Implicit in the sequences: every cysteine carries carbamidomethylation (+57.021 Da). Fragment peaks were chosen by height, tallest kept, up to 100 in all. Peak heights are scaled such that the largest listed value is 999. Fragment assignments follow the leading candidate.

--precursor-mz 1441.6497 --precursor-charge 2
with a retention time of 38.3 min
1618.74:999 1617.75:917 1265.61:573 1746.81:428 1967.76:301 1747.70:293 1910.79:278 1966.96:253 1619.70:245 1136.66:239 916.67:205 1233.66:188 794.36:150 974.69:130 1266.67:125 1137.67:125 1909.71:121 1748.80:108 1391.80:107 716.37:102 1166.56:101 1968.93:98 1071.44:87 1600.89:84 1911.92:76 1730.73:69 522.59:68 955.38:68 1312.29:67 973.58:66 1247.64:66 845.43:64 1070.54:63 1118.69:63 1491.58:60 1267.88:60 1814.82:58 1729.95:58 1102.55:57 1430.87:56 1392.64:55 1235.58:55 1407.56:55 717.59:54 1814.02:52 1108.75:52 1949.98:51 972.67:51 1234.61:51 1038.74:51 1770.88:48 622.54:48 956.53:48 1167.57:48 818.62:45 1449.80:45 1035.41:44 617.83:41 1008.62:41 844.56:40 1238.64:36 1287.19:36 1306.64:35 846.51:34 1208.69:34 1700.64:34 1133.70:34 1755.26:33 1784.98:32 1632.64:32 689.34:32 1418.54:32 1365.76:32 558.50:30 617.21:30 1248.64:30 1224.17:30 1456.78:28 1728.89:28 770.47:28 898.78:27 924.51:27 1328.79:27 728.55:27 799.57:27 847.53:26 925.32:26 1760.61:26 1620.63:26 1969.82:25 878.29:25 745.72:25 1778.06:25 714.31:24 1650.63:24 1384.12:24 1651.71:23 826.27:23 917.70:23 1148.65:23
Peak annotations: [(794.36, "y6"), (1070.54, "y8"), (1233.66, "y9"), (1391.80, "y11"), (1617.75, "y13"), (1746.81, "y14"), (1909.71, "y15"), (1966.96, "y16"), (716.37, "b7"), (845.43, "b8"), (916.67, "b9"), (973.58, "b10"), (1136.66, "b11"), (1265.61, "b12"), (1600.89, "y13-NH3"), (1728.89, "y14-H2O"), (1118.69, "b11-H2O"), (1247.64, "b12-H2O"), (1108.75, "a11"), (846.51, "b8 13C"), (917.70, "b9 13C"), (1137.67, "b11 13C"), (1234.61, "y9 13C"), (1248.64, "b12-H2O 13C"), (1266.67, "b12 13C"), (1392.64, "y11 13C"), (1618.74, "y13 13C"), (1747.70, "y14 13C")]
Peptide matches: {"AGFEVLVEAGYEPESAYFECINEMK": "fairly confident, 90%"}
Calculated monoisotopic mass: 2881.2826 Da; Mass error: +0.8 ppm; Explained intensity: 59%; Bonds covered: 10 of 24; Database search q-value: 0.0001; Organism: Eubacterium limosum; Stretches of unproven order: A1-V7, P13-E14, S15-A16, F18-E19, C20-K25

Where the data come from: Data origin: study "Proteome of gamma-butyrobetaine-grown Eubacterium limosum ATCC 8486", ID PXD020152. The sample analysed here came from Eubacterium limosum. Cells lysed (RIPA, urea/thiourea), TCA precipitated, reduced, alkylated, trypsin digested; online 2D LC (high-pH C18 in 8 fractions, then low-pH C18) on Orbitrap Fusion, data-dependent MS/MS. The sample: strain: ATCC 8486; genome: CP019962.1; material: cells; treatment: gamma-butyrobetaine as growth substrate; dose: 50 mM; medium: defined anaerobic low salt medium. The protein sample was treated with trypsin for digestion. The mass spectrometer used for acquisition was Orbitrap Fusion. Expect fragment mass errors of up to 0.5 m/z.